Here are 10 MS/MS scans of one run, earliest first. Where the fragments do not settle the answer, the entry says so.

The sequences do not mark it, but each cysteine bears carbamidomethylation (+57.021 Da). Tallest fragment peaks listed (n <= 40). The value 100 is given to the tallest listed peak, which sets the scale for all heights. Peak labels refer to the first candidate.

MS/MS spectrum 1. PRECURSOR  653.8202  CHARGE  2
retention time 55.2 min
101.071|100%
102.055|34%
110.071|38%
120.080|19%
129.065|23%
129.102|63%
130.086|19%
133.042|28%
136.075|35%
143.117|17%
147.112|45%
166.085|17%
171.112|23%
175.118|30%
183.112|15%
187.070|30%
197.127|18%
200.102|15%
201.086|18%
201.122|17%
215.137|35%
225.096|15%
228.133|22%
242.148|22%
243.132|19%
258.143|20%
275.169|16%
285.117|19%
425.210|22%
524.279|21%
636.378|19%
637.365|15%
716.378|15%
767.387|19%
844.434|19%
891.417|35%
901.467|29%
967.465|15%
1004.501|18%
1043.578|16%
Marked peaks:
y1: 147.112
y2: 275.169
y7: 891.417
y8: 1004.501
y1-18: 129.102
y1-17: 130.086
y2-17: 258.143
b3-18: 285.117
imm Q: 101.071
imm C(cam): 133.042
Best match: SSQICDDLIQK
ID confidence: 90%

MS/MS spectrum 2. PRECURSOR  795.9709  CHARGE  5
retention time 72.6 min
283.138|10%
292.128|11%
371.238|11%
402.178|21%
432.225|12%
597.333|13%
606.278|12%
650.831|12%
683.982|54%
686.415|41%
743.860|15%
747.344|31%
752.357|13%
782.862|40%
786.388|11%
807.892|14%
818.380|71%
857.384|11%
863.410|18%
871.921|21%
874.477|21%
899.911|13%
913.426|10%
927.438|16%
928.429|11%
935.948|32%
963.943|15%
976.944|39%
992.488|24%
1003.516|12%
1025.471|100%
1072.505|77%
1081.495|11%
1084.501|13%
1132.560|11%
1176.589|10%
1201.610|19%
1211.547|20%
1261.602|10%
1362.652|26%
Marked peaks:
y3: 371.238
y5: 597.333
y9: 1084.501
y14^2+: 857.384
y17^2+: 976.944
y18^2+: 1025.471
y18^3+: 683.982
b9: 913.426
b12: 1211.547
b12^2+: 606.278
b15^2+: 747.344
b16^2+: 782.862
b17^2+: 818.380
b18^2+: 899.911
b19^2+: 963.943
internal PGQ: 283.138
internal YQ: 292.128
Best match: GGGEIPHHQPSNPGQAAYQPPAASQNYHCEPTPEPVR
ID confidence: 90%

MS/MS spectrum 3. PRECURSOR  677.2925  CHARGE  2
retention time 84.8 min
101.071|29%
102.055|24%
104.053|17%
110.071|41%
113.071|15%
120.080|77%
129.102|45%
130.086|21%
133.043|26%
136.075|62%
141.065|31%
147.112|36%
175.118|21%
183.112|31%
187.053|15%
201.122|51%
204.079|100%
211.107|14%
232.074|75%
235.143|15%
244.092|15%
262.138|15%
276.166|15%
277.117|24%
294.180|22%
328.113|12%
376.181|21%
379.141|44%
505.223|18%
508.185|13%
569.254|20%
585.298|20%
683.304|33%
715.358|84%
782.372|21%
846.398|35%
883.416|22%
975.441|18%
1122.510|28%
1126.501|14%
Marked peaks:
y1: 147.112
y2: 262.138
y3: 376.181
y4: 505.223
y6: 715.358
y7: 846.398
y8: 975.441
y9: 1122.510
b2: 232.074
b3: 379.141
b4: 508.185
y1-18: 129.102
y1-17: 130.086
a1: 133.043
a2: 204.079
internal EN: 244.092
internal FE: 277.117
internal PLEND: 569.254
imm E: 102.055
imm M: 104.053
imm F: 120.080
Best match: CAFEMPLENDK
ID confidence: 99%

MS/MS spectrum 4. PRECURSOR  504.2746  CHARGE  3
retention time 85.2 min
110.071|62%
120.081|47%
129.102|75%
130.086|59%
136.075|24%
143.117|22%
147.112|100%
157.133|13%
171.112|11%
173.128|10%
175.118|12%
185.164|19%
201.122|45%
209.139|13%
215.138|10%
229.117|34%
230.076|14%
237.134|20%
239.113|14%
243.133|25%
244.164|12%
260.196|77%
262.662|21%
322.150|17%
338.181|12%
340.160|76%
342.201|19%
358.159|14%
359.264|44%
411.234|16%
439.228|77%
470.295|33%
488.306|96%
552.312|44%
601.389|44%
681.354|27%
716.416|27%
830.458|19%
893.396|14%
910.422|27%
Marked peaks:
y1: 147.112
y2: 260.196
y3: 359.264
y4: 488.306
y5: 601.389
y6: 716.416
y7: 830.458
b3: 340.160
b4: 439.228
b5: 552.312
b6: 681.354
b8: 910.422
y1-18: 129.102
y1-17: 130.086
y4-18: 470.295
b3-18: 322.150
b8-17: 893.396
a4: 411.234
internal DL-28: 201.122
internal HV-28: 209.139
internal LE-28: 215.138
internal DL: 229.117
internal ND: 230.076
internal HV: 237.134
internal TH: 239.113
internal LE: 243.133
internal THV: 338.181
internal VLE: 342.201
internal DLE: 358.159
imm H: 110.071
Best match: TTHVLENDLEVLK
ID confidence: 99%

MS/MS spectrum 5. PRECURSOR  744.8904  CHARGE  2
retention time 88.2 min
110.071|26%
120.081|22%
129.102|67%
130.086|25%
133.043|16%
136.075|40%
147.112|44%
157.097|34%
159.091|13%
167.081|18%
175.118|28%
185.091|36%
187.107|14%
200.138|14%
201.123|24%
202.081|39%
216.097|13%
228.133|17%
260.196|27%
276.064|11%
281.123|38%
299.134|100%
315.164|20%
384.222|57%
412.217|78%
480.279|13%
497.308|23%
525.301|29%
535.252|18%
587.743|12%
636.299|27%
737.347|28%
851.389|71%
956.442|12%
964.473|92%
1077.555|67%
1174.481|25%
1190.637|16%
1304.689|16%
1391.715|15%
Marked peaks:
y1: 147.112
y2: 260.196
y4: 535.252
y5: 636.299
y6: 737.347
y7: 851.389
y8: 964.473
y9: 1077.555
y10: 1190.637
y11: 1304.689
y12: 1391.715
b2: 185.091
b3: 299.134
b4: 412.217
b5: 525.301
y1-18: 129.102
y1-17: 130.086
b2-18: 167.081
b3-18: 281.123
a2: 157.097
a4: 384.222
a5: 497.308
internal NL-28: 200.138
internal SN: 202.081
internal NT: 216.097
internal NL: 228.133
internal CD: 276.064
internal SNL: 315.164
imm C(cam): 133.043
Best match: PSNLLINTTCDLK
ID confidence: 90%

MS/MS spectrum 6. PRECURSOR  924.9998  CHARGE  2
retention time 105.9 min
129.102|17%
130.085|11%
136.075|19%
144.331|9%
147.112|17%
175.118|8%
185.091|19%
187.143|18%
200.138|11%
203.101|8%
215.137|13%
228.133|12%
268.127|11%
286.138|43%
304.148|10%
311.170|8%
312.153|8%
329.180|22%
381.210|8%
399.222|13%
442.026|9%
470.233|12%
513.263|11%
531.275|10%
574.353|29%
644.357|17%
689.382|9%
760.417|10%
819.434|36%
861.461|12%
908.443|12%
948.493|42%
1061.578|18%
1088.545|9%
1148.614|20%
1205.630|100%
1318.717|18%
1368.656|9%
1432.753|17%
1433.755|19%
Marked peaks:
y1: 147.112
y6: 574.353
y7: 689.382
y8: 760.417
y9: 861.461
y10: 948.493
y11: 1061.578
y12: 1148.614
y13: 1205.630
y14: 1318.717
y15: 1432.753
b2: 203.101
b3: 304.148
b5: 531.275
b6: 644.357
y1-18: 129.102
y1-17: 130.085
b2-18: 185.091
b3-18: 286.138
b4-18: 399.222
b5-18: 513.263
internal TL-28: 187.143
internal LN-28: 200.138
internal TL: 215.137
internal LN: 228.133
internal TLN-18: 311.170
internal TLN: 329.180
y15 13C: 1433.755
Best match: TTTLNIGSISTADGSALVK
ID confidence: 99%

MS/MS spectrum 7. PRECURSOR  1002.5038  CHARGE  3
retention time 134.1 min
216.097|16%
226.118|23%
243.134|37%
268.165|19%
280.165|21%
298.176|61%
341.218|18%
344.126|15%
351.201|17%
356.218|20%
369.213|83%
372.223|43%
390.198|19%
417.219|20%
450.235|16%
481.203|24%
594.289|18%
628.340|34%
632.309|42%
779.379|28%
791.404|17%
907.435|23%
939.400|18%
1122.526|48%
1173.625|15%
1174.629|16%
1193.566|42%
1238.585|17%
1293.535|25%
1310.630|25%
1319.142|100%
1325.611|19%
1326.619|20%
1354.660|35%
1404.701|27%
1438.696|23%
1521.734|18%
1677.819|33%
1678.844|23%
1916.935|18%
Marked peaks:
y5: 417.219
y8: 632.309
y9: 779.379
y10: 907.435
y12: 1122.526
y13: 1193.566
y16: 1521.734
y18: 1677.819
y26^2+: 1319.142
y27^2+: 1354.660
b3: 298.176
b4: 369.213
b3-18: 280.165
b4-18: 351.201
a4: 341.218
internal SQ: 216.097
internal PVA: 268.165
Best match: TPVAPYSQFVTHGVTNLASQQFGSAGAGGR
ID confidence: 90%

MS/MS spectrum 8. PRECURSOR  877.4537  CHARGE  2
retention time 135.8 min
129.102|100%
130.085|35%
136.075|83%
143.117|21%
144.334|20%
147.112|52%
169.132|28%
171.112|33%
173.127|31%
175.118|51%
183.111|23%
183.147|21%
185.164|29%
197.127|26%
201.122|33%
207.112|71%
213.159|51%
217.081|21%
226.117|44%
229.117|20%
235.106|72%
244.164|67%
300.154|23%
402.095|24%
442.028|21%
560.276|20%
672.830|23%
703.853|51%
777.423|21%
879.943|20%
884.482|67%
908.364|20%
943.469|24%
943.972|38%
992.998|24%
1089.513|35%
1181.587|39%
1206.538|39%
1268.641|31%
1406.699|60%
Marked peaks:
y8: 777.423
y11: 1181.587
y13: 1406.699
y13^2+: 703.853
b2: 235.106
a2: 207.112
Best match: SFIPQFQEGAFANGKL
ID confidence: 90%

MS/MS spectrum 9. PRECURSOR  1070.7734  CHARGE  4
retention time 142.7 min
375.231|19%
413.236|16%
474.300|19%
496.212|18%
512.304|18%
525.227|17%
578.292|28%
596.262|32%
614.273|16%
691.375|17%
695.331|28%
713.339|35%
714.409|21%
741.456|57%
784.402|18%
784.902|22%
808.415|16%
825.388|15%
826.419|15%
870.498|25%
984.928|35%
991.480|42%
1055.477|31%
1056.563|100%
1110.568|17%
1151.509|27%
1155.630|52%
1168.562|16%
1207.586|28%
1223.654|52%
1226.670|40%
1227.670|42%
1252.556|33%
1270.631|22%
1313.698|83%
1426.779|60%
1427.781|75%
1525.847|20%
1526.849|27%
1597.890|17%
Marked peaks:
y8: 825.388
y10: 1055.477
y11: 1168.562
b6-18: 496.212
Best match: EGAANAFAQYNLDQFTPVKVEGYEEQVLITEHGDLGNGR
ID confidence: 60%
Alternatives: anything else - 40%
Further peaks fit a co-eluting peptide: EGGLGEAVLSAVGEEPGIVVTR/2 at m/z 1070.07, with y4 474.300, y8 870.498, y10 1056.563, y11 1155.630, y12 1226.670, y13 1313.698

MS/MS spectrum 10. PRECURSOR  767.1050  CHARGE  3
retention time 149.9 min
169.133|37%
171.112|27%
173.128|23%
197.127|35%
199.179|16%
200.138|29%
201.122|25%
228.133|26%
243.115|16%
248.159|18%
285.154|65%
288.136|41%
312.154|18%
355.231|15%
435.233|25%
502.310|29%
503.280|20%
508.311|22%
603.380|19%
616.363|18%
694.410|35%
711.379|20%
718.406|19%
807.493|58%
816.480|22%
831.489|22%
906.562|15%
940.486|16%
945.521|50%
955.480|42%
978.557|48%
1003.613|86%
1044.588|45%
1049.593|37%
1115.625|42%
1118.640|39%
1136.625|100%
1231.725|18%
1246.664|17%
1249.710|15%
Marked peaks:
y2: 248.159
y4: 508.311
y6: 694.410
y7: 807.493
y8: 906.562
y9: 1003.613
y9^2+: 502.310
y10: 1118.640
y11: 1231.725
y11^2+: 616.363
b3: 355.231
b10: 955.480
a2: 199.179
internal GGI: 228.133
internal DPV: 312.154
Best match: LLQAQESAGGILDPVLSVFLTK
ID confidence: 90%

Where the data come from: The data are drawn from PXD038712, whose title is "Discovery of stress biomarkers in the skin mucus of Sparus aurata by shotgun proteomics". Organism: Sparus aurata. Sample details: material: skin mucus; treatment: repeated net-handling. Digestion protease: trypsin. The data come from Q Exactive.